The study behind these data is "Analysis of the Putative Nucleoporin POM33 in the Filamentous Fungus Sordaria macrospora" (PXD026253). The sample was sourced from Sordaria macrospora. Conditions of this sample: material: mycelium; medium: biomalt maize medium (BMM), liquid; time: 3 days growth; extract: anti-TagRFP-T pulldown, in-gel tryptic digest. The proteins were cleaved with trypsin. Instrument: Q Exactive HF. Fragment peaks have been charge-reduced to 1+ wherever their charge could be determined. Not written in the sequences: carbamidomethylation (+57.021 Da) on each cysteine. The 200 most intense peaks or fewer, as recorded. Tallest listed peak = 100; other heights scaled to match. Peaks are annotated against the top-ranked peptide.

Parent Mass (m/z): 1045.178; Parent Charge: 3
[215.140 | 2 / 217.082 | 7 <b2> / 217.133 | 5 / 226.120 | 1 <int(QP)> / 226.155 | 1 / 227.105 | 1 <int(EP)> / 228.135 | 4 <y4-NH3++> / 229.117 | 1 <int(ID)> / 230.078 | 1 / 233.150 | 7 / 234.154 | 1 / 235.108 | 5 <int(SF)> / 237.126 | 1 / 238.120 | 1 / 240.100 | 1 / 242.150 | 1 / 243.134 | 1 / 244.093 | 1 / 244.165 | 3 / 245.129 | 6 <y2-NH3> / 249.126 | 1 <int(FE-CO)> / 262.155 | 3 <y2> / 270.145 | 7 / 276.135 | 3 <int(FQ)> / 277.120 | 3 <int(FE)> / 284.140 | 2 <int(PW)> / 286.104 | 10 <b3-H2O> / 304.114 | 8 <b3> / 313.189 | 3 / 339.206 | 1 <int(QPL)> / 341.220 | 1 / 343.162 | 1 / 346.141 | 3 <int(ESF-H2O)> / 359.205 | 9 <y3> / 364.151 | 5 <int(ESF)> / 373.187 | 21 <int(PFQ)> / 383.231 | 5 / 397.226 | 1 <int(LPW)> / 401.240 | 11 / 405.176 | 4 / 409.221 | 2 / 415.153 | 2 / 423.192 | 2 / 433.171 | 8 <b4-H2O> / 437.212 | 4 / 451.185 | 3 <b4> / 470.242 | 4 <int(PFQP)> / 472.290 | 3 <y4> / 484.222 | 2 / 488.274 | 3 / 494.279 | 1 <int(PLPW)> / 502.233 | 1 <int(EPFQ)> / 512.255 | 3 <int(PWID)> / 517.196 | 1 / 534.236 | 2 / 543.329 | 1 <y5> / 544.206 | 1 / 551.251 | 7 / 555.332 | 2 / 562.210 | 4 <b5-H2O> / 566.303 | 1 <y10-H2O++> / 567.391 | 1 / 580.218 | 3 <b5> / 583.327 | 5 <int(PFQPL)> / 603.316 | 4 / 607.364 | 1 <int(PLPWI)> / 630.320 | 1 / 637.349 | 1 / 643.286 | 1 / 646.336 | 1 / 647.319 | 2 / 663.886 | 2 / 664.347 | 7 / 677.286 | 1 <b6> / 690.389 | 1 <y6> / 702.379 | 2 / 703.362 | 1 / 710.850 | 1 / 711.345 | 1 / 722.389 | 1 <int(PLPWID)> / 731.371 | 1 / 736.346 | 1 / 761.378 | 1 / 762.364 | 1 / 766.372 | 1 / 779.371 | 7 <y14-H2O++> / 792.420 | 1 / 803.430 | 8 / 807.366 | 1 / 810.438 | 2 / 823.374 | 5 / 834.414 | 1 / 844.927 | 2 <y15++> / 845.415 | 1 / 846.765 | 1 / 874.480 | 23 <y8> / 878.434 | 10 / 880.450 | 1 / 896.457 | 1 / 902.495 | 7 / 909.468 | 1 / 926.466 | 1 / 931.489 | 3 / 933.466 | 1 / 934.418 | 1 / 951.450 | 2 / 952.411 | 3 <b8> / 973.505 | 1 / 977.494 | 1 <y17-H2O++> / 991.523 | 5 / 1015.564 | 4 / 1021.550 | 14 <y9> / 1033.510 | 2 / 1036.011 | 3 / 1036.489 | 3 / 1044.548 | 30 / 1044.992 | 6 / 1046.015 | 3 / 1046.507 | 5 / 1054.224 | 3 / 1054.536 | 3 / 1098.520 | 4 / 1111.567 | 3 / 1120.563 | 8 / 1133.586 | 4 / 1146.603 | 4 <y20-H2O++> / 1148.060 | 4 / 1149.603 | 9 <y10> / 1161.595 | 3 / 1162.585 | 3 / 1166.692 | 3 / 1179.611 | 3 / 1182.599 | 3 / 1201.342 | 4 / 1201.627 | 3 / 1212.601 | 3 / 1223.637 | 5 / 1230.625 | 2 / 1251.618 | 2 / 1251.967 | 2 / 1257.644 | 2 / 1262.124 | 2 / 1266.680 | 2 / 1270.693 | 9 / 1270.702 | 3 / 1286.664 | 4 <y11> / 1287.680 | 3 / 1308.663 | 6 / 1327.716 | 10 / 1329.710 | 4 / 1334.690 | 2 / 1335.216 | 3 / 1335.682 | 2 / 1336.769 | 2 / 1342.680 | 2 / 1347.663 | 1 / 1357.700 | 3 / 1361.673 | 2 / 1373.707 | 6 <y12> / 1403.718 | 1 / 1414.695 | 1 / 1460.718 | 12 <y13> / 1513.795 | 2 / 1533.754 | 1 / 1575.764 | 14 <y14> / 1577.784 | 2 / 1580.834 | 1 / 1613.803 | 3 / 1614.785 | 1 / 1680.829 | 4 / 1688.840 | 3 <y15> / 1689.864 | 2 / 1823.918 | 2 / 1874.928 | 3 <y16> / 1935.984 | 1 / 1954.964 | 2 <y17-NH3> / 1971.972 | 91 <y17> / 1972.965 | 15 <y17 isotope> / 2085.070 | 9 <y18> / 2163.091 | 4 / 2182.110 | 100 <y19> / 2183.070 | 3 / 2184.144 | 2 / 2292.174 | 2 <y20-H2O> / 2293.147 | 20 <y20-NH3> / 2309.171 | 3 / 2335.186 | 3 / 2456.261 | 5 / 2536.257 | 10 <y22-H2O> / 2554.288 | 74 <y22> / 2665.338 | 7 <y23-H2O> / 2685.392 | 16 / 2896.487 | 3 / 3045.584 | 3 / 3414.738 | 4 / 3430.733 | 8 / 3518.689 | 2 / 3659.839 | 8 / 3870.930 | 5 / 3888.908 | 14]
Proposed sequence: SESFEPFQPLPWIDSSHQFPSFALPSR
How sure: 0.99
Lower-ranked matches: none
Elemental formula: C147H205N35O42; Theoretical neutral mass: 3132.4981 Da; Organism: Sordaria macrospora; Measured neutral mass: 3132.512 Da; Residues the ladder does not order: S1-E2, F7-Q8, P20-S21, S26-R27